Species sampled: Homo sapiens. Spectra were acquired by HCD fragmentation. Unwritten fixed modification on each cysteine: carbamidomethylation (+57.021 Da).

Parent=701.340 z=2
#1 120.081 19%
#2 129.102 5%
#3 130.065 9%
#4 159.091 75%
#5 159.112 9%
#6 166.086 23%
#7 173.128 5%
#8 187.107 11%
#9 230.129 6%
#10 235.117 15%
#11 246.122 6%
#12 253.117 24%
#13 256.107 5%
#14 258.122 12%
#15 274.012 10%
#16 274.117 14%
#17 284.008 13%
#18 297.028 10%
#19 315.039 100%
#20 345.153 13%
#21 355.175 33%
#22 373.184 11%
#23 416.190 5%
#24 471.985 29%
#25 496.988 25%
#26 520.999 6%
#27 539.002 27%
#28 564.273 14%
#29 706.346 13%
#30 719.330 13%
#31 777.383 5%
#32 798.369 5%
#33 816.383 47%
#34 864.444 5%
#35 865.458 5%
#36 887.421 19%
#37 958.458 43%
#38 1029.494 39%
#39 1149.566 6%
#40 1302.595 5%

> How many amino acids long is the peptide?
13 residues.

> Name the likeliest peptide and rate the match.
VSWAAAPHSIESF
Confidence: 99%

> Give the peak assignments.
y1 166.086; y2 253.117; y6 719.330; y7 816.383; y8 887.421; y9 958.458; y10 1029.494; y12 1302.595; b2 187.107; b3 373.184; b11 1149.566; y7-H2O 798.369; b3-H2O 355.175; a2 159.112; WA-CO internal 230.129; PH internal 235.117; SW-CO internal 246.122; SW-H2O internal 256.107; WA internal 258.122; SW internal 274.117; SWA internal 345.153; SWAA internal 416.190; PHSIE internal 564.273; immonium F 120.081; immonium W 159.091